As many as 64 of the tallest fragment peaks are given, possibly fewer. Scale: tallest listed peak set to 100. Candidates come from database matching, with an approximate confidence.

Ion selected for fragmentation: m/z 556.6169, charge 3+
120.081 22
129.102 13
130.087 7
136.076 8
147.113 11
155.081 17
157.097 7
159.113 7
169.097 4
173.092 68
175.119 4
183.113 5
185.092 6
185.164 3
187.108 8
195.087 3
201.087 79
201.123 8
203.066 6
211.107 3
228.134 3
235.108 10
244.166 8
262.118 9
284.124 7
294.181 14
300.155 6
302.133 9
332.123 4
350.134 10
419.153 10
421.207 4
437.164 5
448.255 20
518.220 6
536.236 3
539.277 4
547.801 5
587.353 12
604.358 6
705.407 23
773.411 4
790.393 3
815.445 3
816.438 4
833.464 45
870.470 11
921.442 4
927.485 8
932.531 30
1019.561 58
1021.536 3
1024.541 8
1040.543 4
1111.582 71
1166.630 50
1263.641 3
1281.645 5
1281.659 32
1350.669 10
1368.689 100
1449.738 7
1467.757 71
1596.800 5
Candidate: AEVSDFSVQTRPGFK
Confidence: confident
PTMs: none
Molecular formula: C74H114N20O24
Calculated mass: 1666.8315 Da
Precursor mass error: -1.6 ppm
Matched intensity: 77%
Bond coverage: 13 of 14
Measured neutral mass: 1666.829 Da
Order taken from the database: P12-G13
Peak labels:
120.081 22 immonium F
129.102 13 y1-H2O
130.087 7 y1-NH3
136.076 8 ?
147.113 11 y1
155.081 17 internal-PG
157.097 7 ?
159.113 7 internal-VS-CO
169.097 4 internal-VS-H2O
173.092 68 a2
175.119 4 ?
183.113 5 ?
185.092 6 ?
185.164 3 ?
187.108 8 internal-VS
195.087 3 ?
201.087 79 b2
201.123 8 ?
203.066 6 internal-SD
211.107 3 ?
228.134 3 internal-VQ
235.108 10 internal-FS
244.166 8 ?
262.118 9 ?
284.124 7 internal-VSD-H2O
294.181 14 y2
300.155 6 b3
302.133 9 internal-VSD
332.123 4 internal-SDF-H2O
350.134 10 internal-SDF
419.153 10 ?
421.207 4 ?
437.164 5 internal-SDFS
448.255 20 y4
518.220 6 ?
536.236 3 ?
539.277 4 ?
547.801 5 ?
587.353 12 ?
604.358 6 y5
705.407 23 y6
773.411 4 ?
790.393 3 y14-NH3 2+
815.445 3 y7-H2O
816.438 4 y7-NH3
833.464 45 y7
870.470 11 ?
921.442 4 ?
927.485 8 ?
932.531 30 y8
1019.561 58 y9
1021.536 3 ?
1024.541 8 ?
1040.543 4 ?
1111.582 71 ?
1166.630 50 y10
1263.641 3 y11-H2O
1281.645 5 ?
1281.659 32 y11
1350.669 10 y12-H2O
1368.689 100 y12
1449.738 7 y13-H2O
1467.757 71 y13
1596.800 5 y14

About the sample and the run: The analysed material came from Arabidopsis thaliana. Sample conditions: strain: Col-0; material: root; treatment: biotin 150 µM, 1 h; extract: streptavidin pull-down of biotinylated proteins. Cleavage enzyme: trypsin. Mass spectrometer: Q Exactive HF. Fragment peaks have been charge-reduced to 1+ wherever their charge could be determined.